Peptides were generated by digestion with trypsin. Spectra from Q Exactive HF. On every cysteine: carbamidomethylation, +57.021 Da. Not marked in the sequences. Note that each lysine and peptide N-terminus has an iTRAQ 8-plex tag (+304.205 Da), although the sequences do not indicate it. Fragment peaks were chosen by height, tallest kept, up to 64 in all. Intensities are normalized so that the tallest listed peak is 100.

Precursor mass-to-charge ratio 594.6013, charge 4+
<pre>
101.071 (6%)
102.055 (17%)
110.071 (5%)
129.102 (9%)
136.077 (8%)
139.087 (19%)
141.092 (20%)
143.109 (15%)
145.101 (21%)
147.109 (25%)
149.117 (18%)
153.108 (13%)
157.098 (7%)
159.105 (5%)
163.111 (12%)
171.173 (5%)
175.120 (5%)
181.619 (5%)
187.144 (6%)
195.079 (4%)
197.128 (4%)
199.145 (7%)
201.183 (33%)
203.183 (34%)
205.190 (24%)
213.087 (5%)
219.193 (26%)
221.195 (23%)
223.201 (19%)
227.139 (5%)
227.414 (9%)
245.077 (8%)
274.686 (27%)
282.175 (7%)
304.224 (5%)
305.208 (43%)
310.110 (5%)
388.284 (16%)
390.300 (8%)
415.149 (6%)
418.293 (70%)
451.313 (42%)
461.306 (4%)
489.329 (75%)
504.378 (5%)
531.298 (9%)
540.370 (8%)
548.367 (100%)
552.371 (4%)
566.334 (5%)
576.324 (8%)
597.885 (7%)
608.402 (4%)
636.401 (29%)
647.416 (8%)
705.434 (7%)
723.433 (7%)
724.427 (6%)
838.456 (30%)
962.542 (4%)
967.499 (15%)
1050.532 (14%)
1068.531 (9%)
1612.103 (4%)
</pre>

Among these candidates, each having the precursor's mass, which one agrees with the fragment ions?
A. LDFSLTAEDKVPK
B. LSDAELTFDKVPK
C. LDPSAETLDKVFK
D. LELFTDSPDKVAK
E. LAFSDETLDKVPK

Choice E, LAFSDETLDKVPK.

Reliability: 0.99
Assignments: 102.06: imm(E); 197.13: internal VP; 245.08: internal DE; 274.69: y2^2+; 305.21: whole tag; 390.30: a1; 418.29: b1; 451.31: y1; 489.33: b2; 540.37: y4^2+; 548.37: y2; 597.89: y5^2+; 608.40: a3; 636.40: b3; 723.43: b4; 838.46: b5; 967.50: b6; 1050.53: b7-18; 1068.53: b7